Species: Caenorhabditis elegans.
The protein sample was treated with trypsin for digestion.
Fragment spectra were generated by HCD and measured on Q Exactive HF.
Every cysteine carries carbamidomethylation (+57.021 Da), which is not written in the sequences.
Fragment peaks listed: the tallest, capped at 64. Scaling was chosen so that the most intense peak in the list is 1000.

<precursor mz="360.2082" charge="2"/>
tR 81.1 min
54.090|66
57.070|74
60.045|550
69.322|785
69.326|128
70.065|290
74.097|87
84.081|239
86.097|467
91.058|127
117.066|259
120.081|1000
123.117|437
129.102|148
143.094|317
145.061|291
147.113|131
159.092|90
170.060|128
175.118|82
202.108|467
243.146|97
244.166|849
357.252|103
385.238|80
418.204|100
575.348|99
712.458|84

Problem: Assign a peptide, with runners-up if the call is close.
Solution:
1) SGFALPK - 95%

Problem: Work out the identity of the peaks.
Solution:
mz,ion
60.045,a1+
70.065,imm. P
84.081,imm. K-NH3
86.097,imm. L/I
117.066,a2+
120.081,imm. F
129.102,y1-H2O+
145.061,b2+
147.113,y1+
244.166,y2+
357.252,y3+
575.348,y5+

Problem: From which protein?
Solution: Intersectin-1 (itsn-1, A0A0K3AS36), residues 246 to 252.

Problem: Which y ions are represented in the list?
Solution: y1, y2, y3 and y5.